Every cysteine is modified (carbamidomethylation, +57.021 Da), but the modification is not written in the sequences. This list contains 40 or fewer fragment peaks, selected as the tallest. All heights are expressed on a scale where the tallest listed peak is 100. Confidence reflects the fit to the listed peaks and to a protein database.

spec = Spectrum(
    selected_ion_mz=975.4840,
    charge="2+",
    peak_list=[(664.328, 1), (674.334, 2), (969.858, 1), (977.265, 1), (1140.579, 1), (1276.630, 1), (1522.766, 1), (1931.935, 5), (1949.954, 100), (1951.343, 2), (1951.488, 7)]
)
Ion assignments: 664.328: y6, 1276.630: y12, 1522.766: y14 +FV, 674.334: b6, 1949.954: precursor
Possible peptides:
#1 PGCIFVHASGFIGGHHTR [60%]

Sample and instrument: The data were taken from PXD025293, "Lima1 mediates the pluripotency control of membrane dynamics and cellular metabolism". The sample material stems from Mus musculus. Sample conditions: treatment: proximity-dependent biotinylation of Lima1 interactors; extract: anti-biotin antibody enrichment of biotinylated peptides. The enzyme used for digestion was trypsin. Which instrument? timsTOF Pro. Multiply charged fragments may be listed at their singly charged m/z, since the data were charge-deconvoluted.